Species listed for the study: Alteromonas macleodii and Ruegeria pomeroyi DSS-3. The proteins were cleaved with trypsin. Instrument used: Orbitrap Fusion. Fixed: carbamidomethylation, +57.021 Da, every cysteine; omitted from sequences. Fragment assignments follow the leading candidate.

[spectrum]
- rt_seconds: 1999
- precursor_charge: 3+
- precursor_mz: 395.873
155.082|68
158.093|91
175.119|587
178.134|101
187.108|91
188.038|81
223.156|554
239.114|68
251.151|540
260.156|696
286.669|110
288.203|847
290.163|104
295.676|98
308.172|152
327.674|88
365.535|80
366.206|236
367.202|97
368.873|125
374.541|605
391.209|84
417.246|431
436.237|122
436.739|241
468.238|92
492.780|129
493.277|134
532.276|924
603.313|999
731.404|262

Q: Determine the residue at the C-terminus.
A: It is arginine (R).

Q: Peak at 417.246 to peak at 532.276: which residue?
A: The interval measures 115.030 and matches aspartate (D), residue mass 115.027.

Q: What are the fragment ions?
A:
175.12  y1
288.20  y2
417.25  y3
532.28  y4
603.31  y5
731.40  y6
366.21  y6 2+
468.24  y8 2+
251.15  b2
308.17  b3
327.67  b6 2+
158.09  y1-NH3
436.24  y8-CH4SO 2+
290.16  b3-H2O
391.21  b4-CH4SO
223.16  a2
374.54  precursor-CH4SO 3+

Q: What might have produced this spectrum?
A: HLGM(+15.99)KADEIR - confident, 99%